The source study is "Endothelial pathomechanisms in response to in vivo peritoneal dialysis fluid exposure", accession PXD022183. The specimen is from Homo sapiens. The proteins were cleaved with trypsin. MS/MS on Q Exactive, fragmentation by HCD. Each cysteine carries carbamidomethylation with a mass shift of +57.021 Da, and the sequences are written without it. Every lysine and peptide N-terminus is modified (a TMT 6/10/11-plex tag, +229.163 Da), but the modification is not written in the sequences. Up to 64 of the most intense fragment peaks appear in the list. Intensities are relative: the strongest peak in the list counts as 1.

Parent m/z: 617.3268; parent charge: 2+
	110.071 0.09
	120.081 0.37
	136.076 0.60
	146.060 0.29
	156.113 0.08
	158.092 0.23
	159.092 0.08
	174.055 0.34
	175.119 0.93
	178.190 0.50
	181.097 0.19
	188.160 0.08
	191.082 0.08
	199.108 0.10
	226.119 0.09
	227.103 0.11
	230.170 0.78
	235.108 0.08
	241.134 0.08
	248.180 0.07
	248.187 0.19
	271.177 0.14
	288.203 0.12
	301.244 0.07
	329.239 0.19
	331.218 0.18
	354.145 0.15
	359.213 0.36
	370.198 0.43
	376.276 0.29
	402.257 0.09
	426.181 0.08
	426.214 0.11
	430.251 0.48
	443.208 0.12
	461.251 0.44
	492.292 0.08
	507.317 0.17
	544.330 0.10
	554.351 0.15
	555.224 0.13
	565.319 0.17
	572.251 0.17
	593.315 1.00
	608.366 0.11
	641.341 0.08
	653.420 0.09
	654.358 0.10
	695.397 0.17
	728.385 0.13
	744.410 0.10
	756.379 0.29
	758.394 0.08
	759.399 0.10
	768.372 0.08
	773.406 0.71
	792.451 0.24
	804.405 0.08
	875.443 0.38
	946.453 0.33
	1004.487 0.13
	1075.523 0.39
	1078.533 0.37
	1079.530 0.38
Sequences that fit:
  EAYYW(kyn)LR (0.90)
Formula: C56[13C]4H85N12[15N]O15
Theoretical neutral mass: 1232.6393 Da
Precursor mass error: -0.2 ppm
Matched intensity: 48%
From protein: Dolichyl-diphosphooligosaccharide--protein glycosyltransferase subunit STT3A (STT3A, P46977)
Location: 507-513
Neutral mass: 1232.639 Da
Stretches of unproven order: none
Fragment assignments: 136.08 is Imm-Y, 158.09 is y1-NH3, 159.09 is Imm-W, 175.12 is y1, 230.17 is intact tag, 235.11 is int(AY), 271.18 is y2-NH3, 288.20 is y2, 331.22 is a1, 354.15 is int(YW(kyn)), 359.21 is b1, 402.26 is a2, 430.25 is b2, 461.25 is y3-NH3, 565.32 is a3, 593.32 is b3, 641.34 is y4, 728.39 is a4, 756.38 is b4, 804.41 is y5, 875.44 is y6, 946.45 is b5